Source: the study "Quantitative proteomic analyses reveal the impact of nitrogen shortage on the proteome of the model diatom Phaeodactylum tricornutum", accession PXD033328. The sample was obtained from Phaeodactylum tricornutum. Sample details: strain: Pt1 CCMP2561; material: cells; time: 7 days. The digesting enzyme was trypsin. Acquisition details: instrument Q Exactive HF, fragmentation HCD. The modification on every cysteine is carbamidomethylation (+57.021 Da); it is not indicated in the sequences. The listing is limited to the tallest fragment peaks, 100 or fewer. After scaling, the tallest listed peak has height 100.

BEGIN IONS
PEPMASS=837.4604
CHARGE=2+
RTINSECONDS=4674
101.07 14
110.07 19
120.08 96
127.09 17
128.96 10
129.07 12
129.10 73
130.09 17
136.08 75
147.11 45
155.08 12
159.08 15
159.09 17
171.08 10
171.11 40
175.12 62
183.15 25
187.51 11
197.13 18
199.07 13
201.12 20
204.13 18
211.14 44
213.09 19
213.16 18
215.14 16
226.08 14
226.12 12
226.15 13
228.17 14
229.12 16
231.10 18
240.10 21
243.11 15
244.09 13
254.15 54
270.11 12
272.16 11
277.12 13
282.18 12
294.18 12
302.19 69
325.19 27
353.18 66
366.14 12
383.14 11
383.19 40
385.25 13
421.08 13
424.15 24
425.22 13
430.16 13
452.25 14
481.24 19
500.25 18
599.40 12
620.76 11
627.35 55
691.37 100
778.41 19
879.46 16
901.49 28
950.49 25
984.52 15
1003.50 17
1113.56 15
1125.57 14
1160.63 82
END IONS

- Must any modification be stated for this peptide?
  Nope.

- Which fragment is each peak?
  y1-18 129.10, y1-17 130.09, imm. Y 136.08, y1 147.11, b2 171.11, y2 204.13, int PLA 282.18, int PLN 325.19, b4 385.25, y4 481.24, y6 691.37, y7 778.41, y8 879.46, y9 950.49, y11 1160.63

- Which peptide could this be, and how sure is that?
  LGLTEPLATSPLNYGK [almost certain]

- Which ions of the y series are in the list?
  y1, y2, y4, y6, y7, y8, y9 and y11.

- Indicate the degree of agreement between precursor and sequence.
  The error is +1.6 ppm relative to the theoretical m/z of 837.4591.